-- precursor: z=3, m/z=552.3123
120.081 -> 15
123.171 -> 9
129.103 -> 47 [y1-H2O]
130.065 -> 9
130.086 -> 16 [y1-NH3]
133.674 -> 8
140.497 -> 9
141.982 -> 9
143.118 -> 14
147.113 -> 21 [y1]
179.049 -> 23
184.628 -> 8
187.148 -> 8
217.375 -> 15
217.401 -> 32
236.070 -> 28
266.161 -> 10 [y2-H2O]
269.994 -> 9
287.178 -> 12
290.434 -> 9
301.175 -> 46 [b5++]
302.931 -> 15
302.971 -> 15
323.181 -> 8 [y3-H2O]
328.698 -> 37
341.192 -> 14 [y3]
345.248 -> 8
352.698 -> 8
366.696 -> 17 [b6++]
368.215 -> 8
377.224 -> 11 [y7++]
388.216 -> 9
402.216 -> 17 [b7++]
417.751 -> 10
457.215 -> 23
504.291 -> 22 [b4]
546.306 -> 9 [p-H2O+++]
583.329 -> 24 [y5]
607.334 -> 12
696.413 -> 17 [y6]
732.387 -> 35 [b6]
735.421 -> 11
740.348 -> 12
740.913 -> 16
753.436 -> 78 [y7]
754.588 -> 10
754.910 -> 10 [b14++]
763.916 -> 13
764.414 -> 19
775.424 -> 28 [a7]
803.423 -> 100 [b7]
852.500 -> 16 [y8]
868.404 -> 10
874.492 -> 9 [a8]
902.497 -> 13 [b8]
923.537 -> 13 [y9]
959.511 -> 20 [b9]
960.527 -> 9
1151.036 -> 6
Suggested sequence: ALRYPMAVGLNKGHK
Chance of being right: 0.99
Also possible: -
Mods: none
Explained intensity: 56%
Cleavages seen: 9 of 14
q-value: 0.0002
Protein: Large ribosomal subunit protein eL36 (RPL36, Q9Y3U8)
Residues: 2-16
Organism: Homo sapiens
Order taken from the database: A1-Y4, N11-K12, G13-H14

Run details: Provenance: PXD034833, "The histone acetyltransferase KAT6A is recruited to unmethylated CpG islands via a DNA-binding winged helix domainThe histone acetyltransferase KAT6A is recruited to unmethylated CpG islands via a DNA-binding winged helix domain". The sample is from Homo sapiens. The sample: strain: HEK293; material: cells; extract: FLAG immunoprecipitation. Proteolytic enzyme: trypsin. These are HCD spectra acquired on Q Exactive HF.